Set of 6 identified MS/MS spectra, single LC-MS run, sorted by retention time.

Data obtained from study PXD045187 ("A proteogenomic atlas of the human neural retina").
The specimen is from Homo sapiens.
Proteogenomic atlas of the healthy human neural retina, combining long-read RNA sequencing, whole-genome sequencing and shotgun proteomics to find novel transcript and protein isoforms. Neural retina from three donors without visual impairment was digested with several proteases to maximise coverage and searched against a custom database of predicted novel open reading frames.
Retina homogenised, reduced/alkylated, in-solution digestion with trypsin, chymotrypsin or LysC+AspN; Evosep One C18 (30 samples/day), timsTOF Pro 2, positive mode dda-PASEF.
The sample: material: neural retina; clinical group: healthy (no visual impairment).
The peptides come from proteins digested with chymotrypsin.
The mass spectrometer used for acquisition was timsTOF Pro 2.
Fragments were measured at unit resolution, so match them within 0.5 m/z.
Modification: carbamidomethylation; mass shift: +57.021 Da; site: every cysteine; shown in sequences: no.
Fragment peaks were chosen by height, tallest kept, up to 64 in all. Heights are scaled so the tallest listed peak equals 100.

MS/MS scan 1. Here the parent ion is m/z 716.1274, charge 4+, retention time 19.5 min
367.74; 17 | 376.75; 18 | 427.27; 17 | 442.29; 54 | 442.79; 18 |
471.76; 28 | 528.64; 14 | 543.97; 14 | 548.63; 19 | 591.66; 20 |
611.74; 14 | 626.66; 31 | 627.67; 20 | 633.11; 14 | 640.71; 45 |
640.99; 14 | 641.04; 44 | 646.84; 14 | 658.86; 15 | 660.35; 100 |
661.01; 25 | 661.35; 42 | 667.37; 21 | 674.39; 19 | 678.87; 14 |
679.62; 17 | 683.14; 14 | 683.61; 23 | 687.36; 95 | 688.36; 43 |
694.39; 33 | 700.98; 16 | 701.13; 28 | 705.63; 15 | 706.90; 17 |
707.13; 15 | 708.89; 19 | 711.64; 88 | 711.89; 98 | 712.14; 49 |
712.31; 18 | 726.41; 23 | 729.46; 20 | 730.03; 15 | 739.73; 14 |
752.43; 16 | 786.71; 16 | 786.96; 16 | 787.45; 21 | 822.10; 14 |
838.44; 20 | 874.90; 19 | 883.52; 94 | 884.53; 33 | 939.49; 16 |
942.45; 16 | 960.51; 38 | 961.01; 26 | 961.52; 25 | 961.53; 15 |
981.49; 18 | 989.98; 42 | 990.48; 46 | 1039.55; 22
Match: SSRTPGTPGTPSYPRTPHTPGTPKSAIL (90%)
Molecular formula: C125H201N37O40 | Calculated mass: 2860.4832 Da | Bond coverage: 6 of 27 | Taxon: Homo sapiens
Identified fragments: 442.29 y9(2+), 471.76 b10(2+), 626.66 b18(3+), 640.71 y18(3+), 660.35 y13(2+) or b19(3+), 687.36 b7, 688.36 b7 13C, 711.64 prec-18(4+), 729.46 y7, 786.96 y15(2+), 883.52 y9, 884.53 y9 13C, 939.49 b18(2+), 942.45 b10, 960.51 y18(2+), 990.48 b19(2+), 1039.55 b11 or y20(2+)

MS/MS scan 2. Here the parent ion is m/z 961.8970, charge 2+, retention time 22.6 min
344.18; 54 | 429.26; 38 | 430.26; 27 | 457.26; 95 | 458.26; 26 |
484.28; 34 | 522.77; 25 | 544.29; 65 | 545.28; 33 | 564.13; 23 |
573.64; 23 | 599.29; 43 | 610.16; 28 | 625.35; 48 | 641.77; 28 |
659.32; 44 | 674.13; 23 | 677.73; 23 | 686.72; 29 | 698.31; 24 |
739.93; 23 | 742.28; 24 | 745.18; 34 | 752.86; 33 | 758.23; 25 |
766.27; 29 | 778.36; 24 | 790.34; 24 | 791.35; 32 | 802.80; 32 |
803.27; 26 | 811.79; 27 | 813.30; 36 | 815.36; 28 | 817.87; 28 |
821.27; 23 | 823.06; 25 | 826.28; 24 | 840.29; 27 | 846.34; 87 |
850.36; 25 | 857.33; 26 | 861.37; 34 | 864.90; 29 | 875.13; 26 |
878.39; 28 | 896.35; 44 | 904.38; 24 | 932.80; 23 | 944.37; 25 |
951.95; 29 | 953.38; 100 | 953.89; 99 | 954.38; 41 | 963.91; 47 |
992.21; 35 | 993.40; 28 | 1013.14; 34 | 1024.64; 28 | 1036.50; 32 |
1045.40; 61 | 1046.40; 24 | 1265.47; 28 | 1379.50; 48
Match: LDDISNGYDDSEDGGHTL (99%)
Molecular formula: C78H115N21O36 | Calculated mass: 1921.7814 Da | Bond coverage: 8 of 17 | Taxon: Homo sapiens
Identified fragments: 344.18 b3, 429.26 a4, 457.26 b4, 458.26 b4 13C, 484.28 y5, 544.29 b5, 599.29 y6, 698.31 b7-17, 790.34 y15(2+), 815.36 y8, 850.36 a8, 861.37 b8-17, 878.39 b8, 896.35 b17(2+) or y17-18(2+), 1045.40 y10, 1046.40 y10 13C, 1265.47 y12, 1379.50 y13

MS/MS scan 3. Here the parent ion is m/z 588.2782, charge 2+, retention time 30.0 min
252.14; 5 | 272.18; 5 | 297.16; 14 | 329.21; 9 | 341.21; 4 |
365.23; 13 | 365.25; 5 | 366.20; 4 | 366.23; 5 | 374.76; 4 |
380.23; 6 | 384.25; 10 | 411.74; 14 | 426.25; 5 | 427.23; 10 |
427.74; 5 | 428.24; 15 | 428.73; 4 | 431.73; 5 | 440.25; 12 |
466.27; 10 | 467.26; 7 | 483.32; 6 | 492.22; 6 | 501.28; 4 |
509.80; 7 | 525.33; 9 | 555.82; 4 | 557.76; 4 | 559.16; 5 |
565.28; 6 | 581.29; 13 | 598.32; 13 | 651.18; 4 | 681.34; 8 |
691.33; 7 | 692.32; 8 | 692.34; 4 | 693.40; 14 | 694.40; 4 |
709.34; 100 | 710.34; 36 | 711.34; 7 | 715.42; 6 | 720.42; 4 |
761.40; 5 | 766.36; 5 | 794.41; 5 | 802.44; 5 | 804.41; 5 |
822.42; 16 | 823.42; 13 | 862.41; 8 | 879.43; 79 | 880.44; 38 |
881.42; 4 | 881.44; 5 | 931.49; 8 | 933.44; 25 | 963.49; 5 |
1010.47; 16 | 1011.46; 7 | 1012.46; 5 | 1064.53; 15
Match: NHITDQIGMF (99%)
Molecular formula: C51H78N14O16S | Calculated mass: 1174.5441 Da | Bond coverage: 8 of 9 | Taxon: Homo sapiens
Identified fragments: 252.14 b2, 297.16 y2, 365.23 b3, 411.74 b7(2+), 440.25 b8(2+), 466.27 b4, 467.26 y4, 581.29 b5, 681.34 a6, 691.33 b6-18, 692.32 b6-17 or y6-18, 693.40 y6-17, 694.40 y6-17 13C, 709.34 b6, 710.34 y6, 711.34 y6 13C, 804.41 b7-18, 822.42 b7, 862.41 b8-17, 879.43 b8, 880.44 b8 13C, 1010.47 b9, 1011.46 b9 13C

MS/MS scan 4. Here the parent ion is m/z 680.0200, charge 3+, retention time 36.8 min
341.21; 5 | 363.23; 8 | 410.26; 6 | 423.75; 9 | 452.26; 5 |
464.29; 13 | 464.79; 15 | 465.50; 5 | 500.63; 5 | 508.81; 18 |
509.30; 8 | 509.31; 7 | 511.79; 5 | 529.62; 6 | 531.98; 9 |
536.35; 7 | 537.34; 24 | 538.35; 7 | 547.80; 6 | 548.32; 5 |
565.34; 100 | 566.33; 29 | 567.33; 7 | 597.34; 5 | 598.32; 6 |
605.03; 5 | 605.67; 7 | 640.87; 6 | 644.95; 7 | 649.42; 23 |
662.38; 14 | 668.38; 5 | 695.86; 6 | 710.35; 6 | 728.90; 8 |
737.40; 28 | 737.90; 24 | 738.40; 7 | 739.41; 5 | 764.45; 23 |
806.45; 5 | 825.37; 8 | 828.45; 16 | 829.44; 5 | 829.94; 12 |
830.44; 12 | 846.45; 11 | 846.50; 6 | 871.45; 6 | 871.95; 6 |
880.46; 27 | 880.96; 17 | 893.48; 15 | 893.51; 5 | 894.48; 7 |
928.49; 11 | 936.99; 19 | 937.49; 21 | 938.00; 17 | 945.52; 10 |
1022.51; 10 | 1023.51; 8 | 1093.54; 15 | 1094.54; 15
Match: HLSNIPPSVAEEDLRTLF (99%)
Molecular formula: C91H144N24O29 | Calculated mass: 2037.0531 Da | Bond coverage: 13 of 17 | Taxon: Homo sapiens
Identified fragments: 423.75 b8(2+), 452.26 b4, 464.29 b9-18(2+), 508.81 b10(2+), 511.79 y8(2+), 536.35 y4, 537.34 a5, 548.32 b5-17, 565.34 b5, 566.33 b5 13C, 649.42 y5, 662.38 b6, 737.40 y13(2+), 764.45 y6, 828.45 b8-18, 829.94 b15(2+), 846.45 b8, 880.46 b16(2+), 893.48 y7, 937.49 b17(2+), 945.52 b9, 1022.51 y8, 1023.51 y8 13C, 1093.54 y9

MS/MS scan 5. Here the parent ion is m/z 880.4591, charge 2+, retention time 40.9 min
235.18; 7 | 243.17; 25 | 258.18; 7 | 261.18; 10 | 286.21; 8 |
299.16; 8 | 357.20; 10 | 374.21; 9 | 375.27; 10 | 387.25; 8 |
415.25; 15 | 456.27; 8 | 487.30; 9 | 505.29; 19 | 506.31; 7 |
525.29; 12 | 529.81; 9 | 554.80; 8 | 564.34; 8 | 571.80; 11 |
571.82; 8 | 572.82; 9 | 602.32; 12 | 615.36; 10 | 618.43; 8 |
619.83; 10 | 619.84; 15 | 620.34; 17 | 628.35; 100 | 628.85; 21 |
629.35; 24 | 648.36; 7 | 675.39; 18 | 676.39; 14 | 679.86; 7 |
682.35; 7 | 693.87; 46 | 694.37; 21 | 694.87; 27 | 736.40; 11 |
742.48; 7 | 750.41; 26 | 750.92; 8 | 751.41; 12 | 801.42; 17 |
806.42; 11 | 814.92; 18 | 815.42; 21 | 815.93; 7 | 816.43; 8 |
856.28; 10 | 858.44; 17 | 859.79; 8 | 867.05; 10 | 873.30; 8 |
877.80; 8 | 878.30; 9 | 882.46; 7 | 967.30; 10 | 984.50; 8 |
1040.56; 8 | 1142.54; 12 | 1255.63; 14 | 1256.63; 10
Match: SVVEQEKLDNLMLEL (99%)
Molecular formula: C76H130N18O27S | Calculated mass: 1758.9074 Da | Bond coverage: 6 of 14 | Taxon: Homo sapiens
Identified fragments: 243.17 y2-18, 258.18 a3, 261.18 y2, 286.21 b3, 374.21 y3, 387.25 a4, 415.25 b4, 487.30 y4-18, 505.29 y4, 506.31 y4 13C, 525.29 b5-18, 571.82 b10(2+), 618.43 y5, 628.35 b11(2+), 693.87 b12(2+), 1142.54 b10, 1255.63 b11, 1256.63 b11 13C

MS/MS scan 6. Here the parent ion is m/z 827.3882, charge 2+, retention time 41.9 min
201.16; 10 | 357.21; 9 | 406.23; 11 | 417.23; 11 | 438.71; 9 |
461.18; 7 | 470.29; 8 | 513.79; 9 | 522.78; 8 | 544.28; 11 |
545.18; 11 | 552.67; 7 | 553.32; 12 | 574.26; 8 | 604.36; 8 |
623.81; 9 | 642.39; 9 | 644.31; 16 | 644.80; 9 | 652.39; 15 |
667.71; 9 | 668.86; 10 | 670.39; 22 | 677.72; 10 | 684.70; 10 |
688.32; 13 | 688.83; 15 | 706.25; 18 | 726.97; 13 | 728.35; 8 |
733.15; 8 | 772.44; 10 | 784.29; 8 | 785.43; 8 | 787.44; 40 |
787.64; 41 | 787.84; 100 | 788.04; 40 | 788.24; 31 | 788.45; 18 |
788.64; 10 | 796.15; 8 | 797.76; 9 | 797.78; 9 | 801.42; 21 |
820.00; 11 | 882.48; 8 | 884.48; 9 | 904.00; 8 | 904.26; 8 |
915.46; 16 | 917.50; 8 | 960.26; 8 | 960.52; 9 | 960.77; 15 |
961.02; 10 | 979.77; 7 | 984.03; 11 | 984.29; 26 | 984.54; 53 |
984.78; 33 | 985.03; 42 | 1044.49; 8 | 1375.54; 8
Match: IIGADTVMNESEDLF (90%)
Molecular formula: C71H112N16O27S | Calculated mass: 1652.7604 Da | Bond coverage: 6 of 14 | Taxon: Homo sapiens
Identified fragments: 470.29 b5, 553.32 b6-18, 642.39 a7, 652.39 b7-18, 670.39 b7, 784.29 b8-17, 801.42 b8, 915.46 b9, 984.54 y8, 1044.49 b10, 1375.54 b13